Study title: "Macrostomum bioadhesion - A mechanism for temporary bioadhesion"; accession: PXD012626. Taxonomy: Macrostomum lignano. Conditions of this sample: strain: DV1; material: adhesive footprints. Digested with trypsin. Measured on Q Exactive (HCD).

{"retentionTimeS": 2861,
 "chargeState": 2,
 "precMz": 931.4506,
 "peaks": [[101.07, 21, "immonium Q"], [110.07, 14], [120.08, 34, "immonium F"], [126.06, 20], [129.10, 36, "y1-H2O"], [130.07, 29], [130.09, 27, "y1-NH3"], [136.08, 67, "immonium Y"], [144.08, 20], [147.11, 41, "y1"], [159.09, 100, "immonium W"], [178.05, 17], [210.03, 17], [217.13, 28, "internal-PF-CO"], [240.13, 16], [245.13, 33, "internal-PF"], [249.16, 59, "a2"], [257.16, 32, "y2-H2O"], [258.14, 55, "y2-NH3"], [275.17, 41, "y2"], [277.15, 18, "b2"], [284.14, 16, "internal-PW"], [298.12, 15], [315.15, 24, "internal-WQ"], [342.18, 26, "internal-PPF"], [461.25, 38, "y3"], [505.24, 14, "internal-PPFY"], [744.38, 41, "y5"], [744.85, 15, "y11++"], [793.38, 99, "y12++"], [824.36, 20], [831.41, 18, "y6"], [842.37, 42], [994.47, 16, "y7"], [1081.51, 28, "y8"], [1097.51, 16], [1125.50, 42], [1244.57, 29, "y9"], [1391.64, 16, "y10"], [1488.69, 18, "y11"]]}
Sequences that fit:
* YLPPFYSYSPWWQK [99%]
Chemical formula: C96H120N18O21
Theoretical neutral mass: 1860.8875 Da
Cleavages seen: 11 of 13